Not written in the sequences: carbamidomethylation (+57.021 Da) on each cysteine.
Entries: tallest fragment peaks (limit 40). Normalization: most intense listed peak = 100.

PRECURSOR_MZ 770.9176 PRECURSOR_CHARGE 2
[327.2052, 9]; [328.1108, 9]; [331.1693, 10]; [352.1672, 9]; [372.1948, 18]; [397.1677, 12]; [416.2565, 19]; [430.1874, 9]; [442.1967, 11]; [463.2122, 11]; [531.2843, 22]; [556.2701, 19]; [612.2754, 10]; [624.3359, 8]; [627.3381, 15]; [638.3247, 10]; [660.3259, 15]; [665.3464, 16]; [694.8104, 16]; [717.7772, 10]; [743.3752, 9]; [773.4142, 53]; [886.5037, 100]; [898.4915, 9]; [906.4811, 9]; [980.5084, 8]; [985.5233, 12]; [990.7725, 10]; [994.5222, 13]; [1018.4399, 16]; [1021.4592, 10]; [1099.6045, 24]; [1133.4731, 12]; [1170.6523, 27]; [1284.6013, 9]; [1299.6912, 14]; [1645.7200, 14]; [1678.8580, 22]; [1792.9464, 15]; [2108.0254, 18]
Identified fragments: y3+ +IQR (416.2565); y4+ +D (531.2843); y5+ +E (660.3259); y6+ +L (773.4142); y7+ +L (886.5037); y9+ +NV (1099.6045); y10+ +A (1170.6523); y11+ +E (1299.6912); b5+ (556.2701); b6-NH3+ (638.3247)
Top candidate: LQEANVLLEDIQR, probability 0.99
PTMs: none
Monoisotopic mass: 1539.8257 Da
Share of listed intensity explained: 46%
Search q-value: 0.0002
Protein's organism: Mus musculus
Residues the ladder does not order: L1-Q2, I11-R13

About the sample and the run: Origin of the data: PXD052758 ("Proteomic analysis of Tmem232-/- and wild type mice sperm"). The biological material was derived from Mus musculus. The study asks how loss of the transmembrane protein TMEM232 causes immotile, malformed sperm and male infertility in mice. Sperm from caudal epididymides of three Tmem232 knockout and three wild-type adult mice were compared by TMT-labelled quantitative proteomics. Sperm lysed in 8 M urea with protease inhibitors, sonicated, BCA-quantified, trypsin-digested, TMT-labelled; UPLC coupled to timsTOF Pro; MaxQuant search against UniProt mouse. Experimental condition: material: sperm from caudal epididymis; time: 8 weeks old; multiplexed genotypes: Tmem232 knockout and wild type. Enzyme: trypsin. Note that the instrument was timsTOF Pro. Where isotope peaks gave a fragment's charge, it was converted to its singly charged m/z.